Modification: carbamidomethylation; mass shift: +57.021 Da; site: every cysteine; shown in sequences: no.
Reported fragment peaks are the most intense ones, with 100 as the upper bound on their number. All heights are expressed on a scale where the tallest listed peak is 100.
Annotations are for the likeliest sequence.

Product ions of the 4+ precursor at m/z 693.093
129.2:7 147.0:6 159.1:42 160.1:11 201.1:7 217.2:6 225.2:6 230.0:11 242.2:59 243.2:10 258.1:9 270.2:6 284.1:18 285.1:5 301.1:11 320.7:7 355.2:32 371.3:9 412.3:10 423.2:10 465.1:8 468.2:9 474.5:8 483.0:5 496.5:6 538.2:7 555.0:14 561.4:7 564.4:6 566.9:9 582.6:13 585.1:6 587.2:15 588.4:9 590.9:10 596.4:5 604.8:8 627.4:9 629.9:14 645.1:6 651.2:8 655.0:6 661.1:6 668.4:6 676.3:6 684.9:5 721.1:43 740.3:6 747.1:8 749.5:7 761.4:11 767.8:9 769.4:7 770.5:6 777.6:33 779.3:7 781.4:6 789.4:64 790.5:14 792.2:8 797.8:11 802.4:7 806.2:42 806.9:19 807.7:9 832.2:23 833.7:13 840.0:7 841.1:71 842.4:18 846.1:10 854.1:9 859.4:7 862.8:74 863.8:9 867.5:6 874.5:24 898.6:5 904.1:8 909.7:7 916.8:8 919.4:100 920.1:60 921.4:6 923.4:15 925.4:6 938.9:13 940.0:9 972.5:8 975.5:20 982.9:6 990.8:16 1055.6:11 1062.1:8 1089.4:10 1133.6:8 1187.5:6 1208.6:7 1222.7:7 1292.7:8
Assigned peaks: 147.0 is y1 +K; 668.4 is y5; 590.9 is y10++; 655.0 is y11++ +K; 201.1 is b2 +AE; 258.1 is b3 +G; 355.2 is b4 +P; 242.2 is b5++ +Q; 129.2 is y1-H2O; 749.5 is y6-H2O; 230.0 is a3; 651.2 is b11++ or y5-NH3; 159.1 is imm. W
Ranking:
1) AEGPQEWVFQECKDLNAVAFRFK - about even

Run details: The specimen is from Homo sapiens. Proteins were digested with trypsin. Precursors were fragmented using HCD; instrument: Orbitrap Eclipse. The fragment scans are low resolution (about ±0.5 m/z).